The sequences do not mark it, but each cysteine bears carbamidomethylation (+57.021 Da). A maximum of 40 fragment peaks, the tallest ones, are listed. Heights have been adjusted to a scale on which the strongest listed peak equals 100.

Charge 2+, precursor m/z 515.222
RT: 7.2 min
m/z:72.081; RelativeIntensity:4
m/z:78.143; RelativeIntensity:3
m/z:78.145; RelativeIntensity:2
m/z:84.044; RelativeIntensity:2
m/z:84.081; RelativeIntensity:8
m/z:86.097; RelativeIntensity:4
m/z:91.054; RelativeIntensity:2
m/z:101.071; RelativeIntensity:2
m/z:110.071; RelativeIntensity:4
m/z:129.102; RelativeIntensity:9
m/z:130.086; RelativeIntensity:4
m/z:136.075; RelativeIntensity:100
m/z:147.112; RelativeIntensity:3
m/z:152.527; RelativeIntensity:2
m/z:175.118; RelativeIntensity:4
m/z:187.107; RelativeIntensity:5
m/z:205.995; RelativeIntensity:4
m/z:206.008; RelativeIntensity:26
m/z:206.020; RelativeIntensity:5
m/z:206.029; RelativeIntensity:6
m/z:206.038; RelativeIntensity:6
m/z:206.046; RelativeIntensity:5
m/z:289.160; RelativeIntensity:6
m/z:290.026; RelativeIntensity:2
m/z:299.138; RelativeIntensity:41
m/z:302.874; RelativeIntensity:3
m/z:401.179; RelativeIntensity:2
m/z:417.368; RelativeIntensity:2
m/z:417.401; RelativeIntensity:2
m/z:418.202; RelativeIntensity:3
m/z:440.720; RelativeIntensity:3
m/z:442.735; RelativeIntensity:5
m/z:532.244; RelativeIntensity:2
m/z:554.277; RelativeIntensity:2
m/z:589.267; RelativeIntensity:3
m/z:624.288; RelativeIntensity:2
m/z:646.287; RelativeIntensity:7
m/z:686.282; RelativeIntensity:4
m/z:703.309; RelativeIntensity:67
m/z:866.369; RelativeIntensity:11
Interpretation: YYGGGNEGGR - 99%
Modifications: none | Formula: C43H60N14O16 | Theoretical neutral mass: 1028.4312 Da | Explained intensity: 67% | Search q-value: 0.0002 | Protein match: Heterogeneous nuclear ribonucleoprotein L (Hnrnpl, Q8R081) | Position in protein: 47-56 | Neutral mass: 1028.429 Da
Explained peaks: imm(E-18) = 84.044; imm(Y) = 136.075; y1 = 175.118; y3 = 289.160; a2 = 299.138; y4-17 = 401.179; y4 = 418.202; y5 = 532.244; y6 = 589.267; y7 = 646.287; y8-17 = 686.282; y8 = 703.309; y9 = 866.369

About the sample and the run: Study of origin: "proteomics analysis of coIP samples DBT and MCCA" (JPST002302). The sample under study is from Mus musculus. Recorded for this sample: genotype: wild type; treatment: anti-DBT antibody pull-down. Cleaved with trypsin. How were the spectra acquired? On Q Exactive, using HCD.